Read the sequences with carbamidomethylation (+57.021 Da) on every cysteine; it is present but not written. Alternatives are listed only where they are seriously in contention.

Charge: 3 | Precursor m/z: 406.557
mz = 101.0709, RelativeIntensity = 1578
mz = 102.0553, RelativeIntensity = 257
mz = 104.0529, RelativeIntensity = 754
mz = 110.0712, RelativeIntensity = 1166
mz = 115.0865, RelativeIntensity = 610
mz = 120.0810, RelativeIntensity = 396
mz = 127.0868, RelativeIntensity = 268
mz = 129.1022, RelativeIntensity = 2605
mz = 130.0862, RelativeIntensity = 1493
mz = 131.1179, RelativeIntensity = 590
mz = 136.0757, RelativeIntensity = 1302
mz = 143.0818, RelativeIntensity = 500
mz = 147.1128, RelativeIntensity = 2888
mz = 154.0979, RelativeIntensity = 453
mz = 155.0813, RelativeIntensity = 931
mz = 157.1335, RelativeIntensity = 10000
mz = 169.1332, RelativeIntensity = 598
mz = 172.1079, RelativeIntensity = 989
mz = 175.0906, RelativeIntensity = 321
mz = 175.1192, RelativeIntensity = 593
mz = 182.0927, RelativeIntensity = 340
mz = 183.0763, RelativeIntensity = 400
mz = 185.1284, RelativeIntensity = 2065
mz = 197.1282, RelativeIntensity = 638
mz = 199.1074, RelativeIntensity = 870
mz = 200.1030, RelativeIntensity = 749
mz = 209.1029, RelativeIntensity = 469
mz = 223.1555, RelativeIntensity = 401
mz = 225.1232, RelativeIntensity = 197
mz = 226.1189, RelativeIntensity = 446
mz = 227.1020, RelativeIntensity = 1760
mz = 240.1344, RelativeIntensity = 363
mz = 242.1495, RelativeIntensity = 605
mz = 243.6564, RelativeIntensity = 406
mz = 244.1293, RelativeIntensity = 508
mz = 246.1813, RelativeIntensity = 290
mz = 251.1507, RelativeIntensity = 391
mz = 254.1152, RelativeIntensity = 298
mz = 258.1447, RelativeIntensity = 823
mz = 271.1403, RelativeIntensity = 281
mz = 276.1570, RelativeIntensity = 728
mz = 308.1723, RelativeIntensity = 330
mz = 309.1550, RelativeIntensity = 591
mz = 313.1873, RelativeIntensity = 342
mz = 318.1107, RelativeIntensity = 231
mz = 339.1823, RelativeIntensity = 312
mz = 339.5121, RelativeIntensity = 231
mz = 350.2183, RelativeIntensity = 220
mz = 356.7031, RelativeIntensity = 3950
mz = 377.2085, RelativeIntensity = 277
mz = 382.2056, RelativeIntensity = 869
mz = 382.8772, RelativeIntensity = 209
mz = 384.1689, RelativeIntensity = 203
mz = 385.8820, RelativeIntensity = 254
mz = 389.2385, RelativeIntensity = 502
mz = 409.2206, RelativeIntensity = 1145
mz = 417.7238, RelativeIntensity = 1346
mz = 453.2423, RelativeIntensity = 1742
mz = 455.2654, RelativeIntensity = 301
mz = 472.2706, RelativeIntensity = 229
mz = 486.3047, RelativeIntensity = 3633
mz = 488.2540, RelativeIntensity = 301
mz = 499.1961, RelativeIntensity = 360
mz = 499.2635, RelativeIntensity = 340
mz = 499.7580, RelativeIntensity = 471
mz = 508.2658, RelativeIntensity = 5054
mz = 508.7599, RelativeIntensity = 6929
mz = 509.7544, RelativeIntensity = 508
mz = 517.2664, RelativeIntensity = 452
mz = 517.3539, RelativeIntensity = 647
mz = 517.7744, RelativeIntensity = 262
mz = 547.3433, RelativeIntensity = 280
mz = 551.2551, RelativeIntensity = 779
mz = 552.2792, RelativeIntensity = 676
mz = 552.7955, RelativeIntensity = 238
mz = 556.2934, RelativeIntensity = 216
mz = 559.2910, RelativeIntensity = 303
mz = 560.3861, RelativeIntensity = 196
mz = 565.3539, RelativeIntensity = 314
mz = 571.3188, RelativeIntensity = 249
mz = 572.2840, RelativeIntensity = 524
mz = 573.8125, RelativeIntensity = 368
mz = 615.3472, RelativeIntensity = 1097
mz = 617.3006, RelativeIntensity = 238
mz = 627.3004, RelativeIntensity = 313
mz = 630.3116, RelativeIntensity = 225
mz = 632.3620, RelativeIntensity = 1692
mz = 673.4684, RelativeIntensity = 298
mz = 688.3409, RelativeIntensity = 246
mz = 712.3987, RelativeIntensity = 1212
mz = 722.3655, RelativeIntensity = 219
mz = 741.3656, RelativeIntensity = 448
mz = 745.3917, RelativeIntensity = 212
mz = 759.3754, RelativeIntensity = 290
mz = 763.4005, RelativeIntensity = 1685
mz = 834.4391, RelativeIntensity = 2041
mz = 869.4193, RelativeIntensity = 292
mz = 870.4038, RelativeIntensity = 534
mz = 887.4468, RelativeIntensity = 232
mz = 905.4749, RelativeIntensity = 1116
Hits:
- ALQAAMDKIEK - 0.99
Chemical formula: C52H92N14O17S; Theoretical neutral mass: 1216.6486 Da; Share of listed intensity explained: 59%; Bonds covered: 9 of 10; Protein's organism: Bacteroides intestinalis; Observed mass: 1216.649 Da
Fragment annotation:
147.1128: y1
276.1570: y2
389.2385: y3
632.3620: y5
763.4005: y6
382.2056: y6^2+
834.4391: y7
417.7238: y7^2+
905.4749: y8
453.2423: y8^2+
517.2664: y9^2+
573.8125: y10^2+
382.8772: y10^3+
185.1284: b2
313.1873: b3
455.2654: b5
129.1022: y1-H2O
130.0862: y1-NH3
258.1447: y2-H2O
308.1723: y5-NH3^2+
745.3917: y6-H2O
508.2658: y9-H2O^2+
508.7599: y9-NH3^2+
157.1335: a2
115.0865: internal AA-CO
143.0818: internal AA
172.1079: internal QA-CO
200.1030: internal QA
242.1495: internal LQ
244.1293: internal DK
271.1403: internal QAA
318.1107: internal AMD
488.2540: internal MDKI
101.0709: Q immonium
102.0553: E immonium
104.0529: M immonium

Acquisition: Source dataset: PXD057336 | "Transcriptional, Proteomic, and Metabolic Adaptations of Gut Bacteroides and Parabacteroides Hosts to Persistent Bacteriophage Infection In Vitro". Proteolysis was carried out with trypsin. Fragmentation was carried out by HCD, with Orbitrap Exploris 480 as the instrument.